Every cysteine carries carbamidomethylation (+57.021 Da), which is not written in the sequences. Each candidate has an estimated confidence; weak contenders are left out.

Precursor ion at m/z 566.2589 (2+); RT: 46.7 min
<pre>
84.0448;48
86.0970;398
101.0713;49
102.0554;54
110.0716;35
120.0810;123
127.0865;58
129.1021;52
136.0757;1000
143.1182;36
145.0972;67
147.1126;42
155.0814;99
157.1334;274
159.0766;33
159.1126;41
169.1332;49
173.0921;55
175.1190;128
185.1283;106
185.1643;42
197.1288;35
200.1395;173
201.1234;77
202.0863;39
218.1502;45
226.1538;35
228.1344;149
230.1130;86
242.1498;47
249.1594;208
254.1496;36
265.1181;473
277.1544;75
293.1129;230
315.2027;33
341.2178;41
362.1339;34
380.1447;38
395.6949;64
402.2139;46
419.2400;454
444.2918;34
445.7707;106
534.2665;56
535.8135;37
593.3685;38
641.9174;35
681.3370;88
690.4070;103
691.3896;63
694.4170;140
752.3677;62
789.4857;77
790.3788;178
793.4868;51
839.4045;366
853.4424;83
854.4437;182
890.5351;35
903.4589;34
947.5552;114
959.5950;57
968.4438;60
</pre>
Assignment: YESAFDPFR - 0.99
Mods: none
Molecular formula: C53H70N12O16
Monoisotopic mass: 1130.5033 Da
Error: -0.0 ppm
Explained intensity: 46%
Backbone bonds with an ion: 7 of 8
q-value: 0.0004
From protein: K Homology domain-containing protein (PSYICH_LOCUS11278, A0A9P0D5A4)
Position in protein: 398-406
Organism: Psylliodes chrysocephalus
Ion assignments: 175.1190 y1, 419.2400 y3, 534.2665 y4, 681.3370 y5, 752.3677 y6, 839.4045 y7, 968.4438 y8, 293.1129 b2, 380.1447 b3, 402.2139 y3-NH3, 362.1339 b3-H2O, 265.1181 a2, 159.0766 internal SA, 84.0448 imm E-H2O, 102.0554 imm E, 120.0810 imm F, 136.0757 imm Y

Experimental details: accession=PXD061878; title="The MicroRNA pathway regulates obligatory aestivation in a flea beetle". organism=Psylliodes chrysocephalus. Proteins were cut into peptides with trypsin. Fragmentation: HCD; instrument: Q Exactive.